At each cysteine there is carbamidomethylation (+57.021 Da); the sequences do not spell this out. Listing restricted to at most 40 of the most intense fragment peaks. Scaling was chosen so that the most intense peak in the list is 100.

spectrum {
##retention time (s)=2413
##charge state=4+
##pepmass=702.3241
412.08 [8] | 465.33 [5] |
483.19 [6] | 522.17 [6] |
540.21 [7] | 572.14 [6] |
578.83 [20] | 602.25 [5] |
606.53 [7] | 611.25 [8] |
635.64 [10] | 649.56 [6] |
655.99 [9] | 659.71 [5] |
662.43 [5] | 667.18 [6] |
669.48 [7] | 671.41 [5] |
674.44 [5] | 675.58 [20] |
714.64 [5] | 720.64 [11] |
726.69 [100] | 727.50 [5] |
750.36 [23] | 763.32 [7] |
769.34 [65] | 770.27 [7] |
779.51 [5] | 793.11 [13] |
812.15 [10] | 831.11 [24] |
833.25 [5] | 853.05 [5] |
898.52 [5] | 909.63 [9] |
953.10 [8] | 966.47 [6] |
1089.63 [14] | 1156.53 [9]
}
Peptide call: EGEGGAGAPDSSSFSSKVPEVTESHTTR [strong, 90%]
Modified residues: none | Elemental formula: C115H180N34O48 | Precursor mass error: -0.6 ppm | Protein's organism: Mus musculus | Neutral mass: 2805.267 Da | Residues whose order the peaks leave open: E1-G4, P9-D10, S15-V18, P19-R28
Ion assignments:
- y20(3+), 726.69
- y22(3+), 769.34
- y25(3+) or y7, 831.11
- y21(3+), 750.36
- y10(2+), 578.83
- y20(2+), 1089.63
- y23(3+), 793.11
- y24(3+), 812.15
- y18(3+), 655.99
- y10, 1156.53
- b5-H2O, 412.08
- b8-H2O, 611.25
- b7-H2O, 540.21
- b6-H2O, 483.19
- y15(2+), 853.05
- y14(2+), 779.51
- b15-H2O(2+), 659.71

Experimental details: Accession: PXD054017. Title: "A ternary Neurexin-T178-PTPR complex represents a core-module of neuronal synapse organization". The study's record names Mus musculus and Rattus norvegicus. Conditions of this sample: material: brain membrane fraction; treatment: affinity purification with anti-GBRG2; method: Orbitrap Elite, CID top10. Proteolysis was carried out with trypsin. Fragment tolerance: 0.5 m/z.